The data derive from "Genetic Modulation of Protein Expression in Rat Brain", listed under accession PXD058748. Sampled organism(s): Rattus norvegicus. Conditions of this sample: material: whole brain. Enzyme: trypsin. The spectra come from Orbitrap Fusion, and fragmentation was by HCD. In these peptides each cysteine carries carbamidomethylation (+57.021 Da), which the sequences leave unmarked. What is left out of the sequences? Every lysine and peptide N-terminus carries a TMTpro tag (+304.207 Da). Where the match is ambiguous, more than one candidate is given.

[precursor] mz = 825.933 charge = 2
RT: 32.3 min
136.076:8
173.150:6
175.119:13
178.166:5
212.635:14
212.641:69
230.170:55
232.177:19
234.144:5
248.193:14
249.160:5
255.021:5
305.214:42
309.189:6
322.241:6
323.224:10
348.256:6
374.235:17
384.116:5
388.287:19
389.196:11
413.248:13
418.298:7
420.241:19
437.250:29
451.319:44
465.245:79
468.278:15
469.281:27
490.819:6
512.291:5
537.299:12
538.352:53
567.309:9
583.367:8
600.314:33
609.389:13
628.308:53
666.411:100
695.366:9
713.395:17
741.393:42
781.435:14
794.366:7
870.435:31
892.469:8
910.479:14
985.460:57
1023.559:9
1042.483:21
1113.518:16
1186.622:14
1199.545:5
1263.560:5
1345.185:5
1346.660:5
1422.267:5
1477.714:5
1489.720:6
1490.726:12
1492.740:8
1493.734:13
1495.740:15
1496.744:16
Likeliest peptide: CYLEDGASK
Est. probability: 99%
Competing matches: n/a
PTMs: only the fixed ones
Molecular formula: C59[13C]14H117N13[15N]4O23S
Calculated mass: 1649.8580 Da
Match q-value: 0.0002
Taxon: Rattus norvegicus
Measured neutral mass: 1649.851 Da
Stretches of unproven order: none
Fragment assignments: 451.319 (y1), 538.352 (y2), 609.389 (y3), 666.411 (y4), 781.435 (y5), 910.479 (y6), 1023.559 (y7), 1186.622 (y8), 465.245 (b1), 628.308 (b2), 741.393 (b3), 870.435 (b4), 985.460 (b5), 1042.483 (b6), 1113.518 (b7), 892.469 (y6-H2O), 437.250 (a1), 600.314 (a2), 713.395 (a3), 136.076 (Y immonium), 305.214 (whole tag)